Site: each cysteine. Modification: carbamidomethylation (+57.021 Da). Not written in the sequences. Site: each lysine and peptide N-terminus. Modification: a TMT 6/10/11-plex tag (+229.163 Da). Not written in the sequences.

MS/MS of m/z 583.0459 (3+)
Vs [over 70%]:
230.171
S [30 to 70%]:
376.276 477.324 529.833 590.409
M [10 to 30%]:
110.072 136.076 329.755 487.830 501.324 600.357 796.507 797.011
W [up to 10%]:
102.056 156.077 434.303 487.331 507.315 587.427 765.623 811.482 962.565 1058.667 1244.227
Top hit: KVVSEGVLTK 0.99
PTMs: only the fixed ones; Precursor mass error: -3.7 ppm; Matched intensity: 62%; Bonds covered: 7 of 9; Specificity: one end was not made by the enzyme; Order taken from the database: S4-E5
Assigned peaks: {"102.056": "immonium E", "230.171": "whole tag", "376.276": "y_1", "477.324": "y_2", "501.324": "b_5++", "529.833": "b_6++", "587.427": "b_1", "590.409": "y_3", "962.565": "y_7", "1058.667": "b_6"}

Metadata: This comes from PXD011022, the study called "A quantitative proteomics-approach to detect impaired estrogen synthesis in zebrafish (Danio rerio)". Organism(s): Danio rerio. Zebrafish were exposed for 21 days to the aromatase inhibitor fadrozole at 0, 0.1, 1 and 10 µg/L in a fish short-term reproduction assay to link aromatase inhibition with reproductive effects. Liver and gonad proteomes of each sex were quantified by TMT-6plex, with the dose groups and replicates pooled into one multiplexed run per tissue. Sample details: material: liver; time: 21 days exposure. For digestion, trypsin was used. The experiment used Q Exactive as its mass spectrometer.